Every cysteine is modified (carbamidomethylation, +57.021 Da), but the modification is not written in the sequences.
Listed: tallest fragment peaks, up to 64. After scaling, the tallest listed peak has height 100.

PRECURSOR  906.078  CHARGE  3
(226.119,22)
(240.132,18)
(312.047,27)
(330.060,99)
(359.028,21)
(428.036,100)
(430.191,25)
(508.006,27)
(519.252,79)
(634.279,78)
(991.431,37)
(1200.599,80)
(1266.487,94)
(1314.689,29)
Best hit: LAQQYDRPLDIHCDEIDDEQSR [tentative]
Observed mass: 2715.212 Da
Matched peaks: 519.252 y4; 634.279 y5; 991.431 y8; 1200.599 b10; 1266.487 y10

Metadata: The specimen is from Klebsiella pneumoniae. Sample conditions: extract: phosphopeptide enrichment. The peptides result from digestion with trypsin. Measured on TripleTOF 5600.